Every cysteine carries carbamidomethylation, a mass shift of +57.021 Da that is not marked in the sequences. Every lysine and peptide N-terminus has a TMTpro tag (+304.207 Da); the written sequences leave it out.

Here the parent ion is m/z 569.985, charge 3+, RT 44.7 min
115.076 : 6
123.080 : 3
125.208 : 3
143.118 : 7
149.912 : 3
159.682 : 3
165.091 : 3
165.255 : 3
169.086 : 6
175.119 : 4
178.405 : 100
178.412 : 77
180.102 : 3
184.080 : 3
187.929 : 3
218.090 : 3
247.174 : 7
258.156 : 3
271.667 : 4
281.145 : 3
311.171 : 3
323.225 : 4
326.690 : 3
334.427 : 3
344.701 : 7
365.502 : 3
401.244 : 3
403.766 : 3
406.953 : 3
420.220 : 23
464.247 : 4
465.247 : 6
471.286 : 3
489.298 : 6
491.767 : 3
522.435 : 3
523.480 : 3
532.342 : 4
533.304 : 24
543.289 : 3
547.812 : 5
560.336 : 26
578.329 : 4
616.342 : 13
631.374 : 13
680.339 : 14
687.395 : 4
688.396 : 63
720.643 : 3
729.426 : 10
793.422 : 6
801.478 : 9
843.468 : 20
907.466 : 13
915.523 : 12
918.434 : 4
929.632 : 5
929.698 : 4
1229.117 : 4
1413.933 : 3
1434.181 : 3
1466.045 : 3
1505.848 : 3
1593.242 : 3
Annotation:
mz,ion
175.119,y1
420.220,y4
533.304,y5
680.339,y6
793.422,y7
907.466,y8
489.298,b2
560.336,b3
631.374,b4
688.396,b5
801.478,b6
915.523,b7
258.156,y2-H2O
616.342,y6-CH4SO
729.426,y7-CH4SO
843.468,y8-CH4SO
471.286,b2-H2O
532.342,a3
Candidate sequences: {"PSAAGINLM[+15.9949]IGSTR": 0.99}
Formula: C66[13C]7H127N19[15N]2O23S
Theoretical neutral mass: 1706.9310 Da
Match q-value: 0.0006
From protein: ATP-dependent RNA helicase A (DHX9, Q08211)

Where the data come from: Organism: Homo sapiens. Conditions of this sample: strain: HCT116; material: cell lysate; extract: soluble fraction after 48-58 °C heat gradient; multiplexed treatments: water control, O-acetyl-ADP-ribose, ADP-ribose, nicotinamide, NAD, AMP (1 mM each). The enzyme used for digestion was trypsin. Instrument = Orbitrap Fusion Lumos; fragmentation = HCD.